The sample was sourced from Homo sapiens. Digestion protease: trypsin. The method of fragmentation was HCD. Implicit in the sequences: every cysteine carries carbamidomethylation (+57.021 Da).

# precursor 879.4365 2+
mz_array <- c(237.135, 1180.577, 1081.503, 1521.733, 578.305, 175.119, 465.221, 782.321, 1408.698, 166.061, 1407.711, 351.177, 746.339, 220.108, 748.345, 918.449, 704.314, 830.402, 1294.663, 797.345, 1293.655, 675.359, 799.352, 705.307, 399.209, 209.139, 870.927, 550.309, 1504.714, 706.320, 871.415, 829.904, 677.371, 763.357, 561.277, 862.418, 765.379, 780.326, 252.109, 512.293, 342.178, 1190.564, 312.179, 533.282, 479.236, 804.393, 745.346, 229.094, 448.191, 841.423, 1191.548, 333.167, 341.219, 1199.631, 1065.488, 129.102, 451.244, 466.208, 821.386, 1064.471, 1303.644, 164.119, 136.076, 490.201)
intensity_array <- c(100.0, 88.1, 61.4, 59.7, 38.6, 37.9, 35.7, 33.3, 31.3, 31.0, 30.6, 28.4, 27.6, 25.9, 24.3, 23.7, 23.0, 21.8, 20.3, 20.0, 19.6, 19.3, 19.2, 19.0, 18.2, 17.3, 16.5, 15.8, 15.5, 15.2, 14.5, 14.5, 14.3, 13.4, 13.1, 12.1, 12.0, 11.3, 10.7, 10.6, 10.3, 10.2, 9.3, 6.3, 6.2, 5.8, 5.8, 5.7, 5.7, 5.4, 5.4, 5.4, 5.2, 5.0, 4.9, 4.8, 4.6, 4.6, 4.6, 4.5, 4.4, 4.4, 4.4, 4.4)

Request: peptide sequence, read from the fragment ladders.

Precursor at m/z 879.4365 and 2+, hence neutral mass 1756.858 Da.

y-ion ladder, read starting at the C-terminus, from H2O plus a proton (19.018):
y1 175.119: +156.101 = R
y2 312.179: +137.060 = H
y3 399.209: +87.030 = S
y4 512.293: +113.084 = L/I
y5 675.359: +163.066 = Y
y6 804.393: +129.034 = E
y7 918.449: +114.056 = N
y8 1081.503: +163.054 = Y
y9 1180.577: +99.074 = V
y10 1293.655: +113.078 = L/I
y11 1407.711: +114.056 = N
MH+ - last y ion: 350.15 = a gap, not read here

b series | from N-terminus | start H+ (1.007):
b2 237.135: +236.128 = a gap that may be H + V (this step gives no order)
b3 351.177: +114.042 = N
b4 465.221: +114.044 = N
b5 578.305: +113.084 = L/I
b6 677.371: +99.066 = V

Result: [236.128 Da]NNLVYNEYLSHR, incomplete where a mass is shown. Each L may be isoleucine.

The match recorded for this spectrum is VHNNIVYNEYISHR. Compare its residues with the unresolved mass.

VH accounts for the 236.128 gap (calc. 236.127).
Whole peptide: calculated 1756.865 Da, measured 1756.858.

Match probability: 99%
Ion assignments:
m/z 237.135: b2
m/z 1180.577: y9
m/z 1081.503: y8
m/z 1521.733: y12
m/z 578.305: b5
m/z 175.119: y1
m/z 465.221: b4
m/z 1407.711: y11
m/z 351.177: b3
m/z 918.449: y7
m/z 830.402: y13^2+i
m/z 1294.663: y10+i
m/z 1293.655: y10
m/z 675.359: y5
m/z 399.209: y3
m/z 209.139: a2
m/z 870.927: parent-NH3^2
m/z 550.309: a5
m/z 1504.714: y12-NH3
m/z 829.904: y13^2
m/z 677.371: b6
m/z 561.277: b5-NH3
m/z 252.109: int HN
m/z 512.293: y4
m/z 342.178: int NNI
m/z 312.179: y2
m/z 479.236: int HNNI
m/z 804.393: y6
m/z 229.094: int NN
m/z 448.191: b4-NH3
m/z 333.167: b3-H2O
m/z 821.386: y13-NH3^2
m/z 1064.471: y8-NH3
m/z 136.076: imm Y